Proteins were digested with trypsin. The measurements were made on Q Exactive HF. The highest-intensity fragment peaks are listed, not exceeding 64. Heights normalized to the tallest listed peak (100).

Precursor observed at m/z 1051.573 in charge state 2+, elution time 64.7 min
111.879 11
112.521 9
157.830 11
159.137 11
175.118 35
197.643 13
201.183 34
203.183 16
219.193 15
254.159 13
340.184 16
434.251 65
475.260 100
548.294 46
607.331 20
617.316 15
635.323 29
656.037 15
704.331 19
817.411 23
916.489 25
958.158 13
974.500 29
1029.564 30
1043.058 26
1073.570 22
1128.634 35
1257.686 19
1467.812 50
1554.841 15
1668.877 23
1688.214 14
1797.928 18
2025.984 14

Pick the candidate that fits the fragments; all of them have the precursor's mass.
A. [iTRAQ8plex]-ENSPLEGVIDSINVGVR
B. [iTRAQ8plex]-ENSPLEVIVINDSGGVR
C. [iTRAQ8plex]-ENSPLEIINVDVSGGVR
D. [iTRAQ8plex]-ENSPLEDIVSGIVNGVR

B = [iTRAQ8plex]-ENSPLEVIVINDSGGVR.

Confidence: 99%
Marked peaks:
y1: 175.118
y5: 475.260
y7: 704.331
y8: 817.411
y9: 916.489
y10: 1029.564
y11: 1128.634
y12: 1257.686
y14: 1467.812
y15: 1554.841
y16: 1668.877
b1: 434.251
b2: 548.294
b3: 635.323
b6: 974.500
b7: 1073.570
b3-H2O: 617.316
a3: 607.331
p-NH3++: 1043.058
int(PLE): 340.184